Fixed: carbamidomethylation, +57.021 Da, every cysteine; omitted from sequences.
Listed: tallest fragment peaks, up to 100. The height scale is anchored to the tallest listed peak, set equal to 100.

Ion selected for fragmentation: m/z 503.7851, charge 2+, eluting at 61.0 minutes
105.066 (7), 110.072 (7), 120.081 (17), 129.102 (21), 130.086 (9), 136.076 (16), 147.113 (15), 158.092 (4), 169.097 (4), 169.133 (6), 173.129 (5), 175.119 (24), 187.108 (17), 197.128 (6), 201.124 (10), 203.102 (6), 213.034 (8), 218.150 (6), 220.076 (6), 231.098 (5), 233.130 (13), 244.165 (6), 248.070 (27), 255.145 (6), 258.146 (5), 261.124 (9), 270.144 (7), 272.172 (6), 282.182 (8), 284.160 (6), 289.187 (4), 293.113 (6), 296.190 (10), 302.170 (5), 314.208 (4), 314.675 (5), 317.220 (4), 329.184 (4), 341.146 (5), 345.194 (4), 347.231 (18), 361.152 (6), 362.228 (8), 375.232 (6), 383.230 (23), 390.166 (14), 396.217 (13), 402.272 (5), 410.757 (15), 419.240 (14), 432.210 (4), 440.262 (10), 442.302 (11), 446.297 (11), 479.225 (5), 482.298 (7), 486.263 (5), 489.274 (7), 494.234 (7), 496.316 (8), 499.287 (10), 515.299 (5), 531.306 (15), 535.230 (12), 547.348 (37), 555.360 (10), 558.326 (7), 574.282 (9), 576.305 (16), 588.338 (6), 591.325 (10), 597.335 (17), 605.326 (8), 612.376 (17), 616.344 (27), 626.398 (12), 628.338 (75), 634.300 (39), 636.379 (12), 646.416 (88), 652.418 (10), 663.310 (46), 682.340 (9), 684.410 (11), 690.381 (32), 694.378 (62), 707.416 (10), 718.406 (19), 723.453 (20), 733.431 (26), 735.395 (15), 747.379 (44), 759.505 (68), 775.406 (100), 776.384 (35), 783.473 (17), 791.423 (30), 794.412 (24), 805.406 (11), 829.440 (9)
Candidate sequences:
#1 SCIVTVTVK (confident)
Chemical formula: C43H79N11O14S; Precursor error: +2.8 ppm; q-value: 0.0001; From protein: SAG-related sequence SRS17B (BN1205_010660, B9PVA3); Taxon: Toxoplasma gondii; Observed mass: 1005.556 Da; Order not shown by the fragments: S1-C2, T7-V8
Marked peaks:
- 147.113: y1
- 347.231: y3
- 446.297: y4
- 547.348: y5
- 646.416: y6
- 759.505: y7
- 248.070: b2
- 361.152: b3
- 129.102: y1-H2O
- 130.086: y1-NH3
- 220.076: a2

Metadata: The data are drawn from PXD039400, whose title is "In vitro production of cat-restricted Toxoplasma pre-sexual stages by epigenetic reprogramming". The study covers Homo sapiens and Toxoplasma gondii RH. The sample: strain: RH AP2XII-1 mAID / AP2XI-2 mAID; material: infected human foreskin fibroblast cells; genotype: AP2XII-1 and AP2XI-2 conditional double knockdown (auxin-inducible degron); treatment: indole-3-acetic acid (AP2 depletion); time: 48 h; medium: DMEM with 10% fetal bovine serum. Cleavage enzyme: trypsin. Mass spectrometer: Q Exactive HF.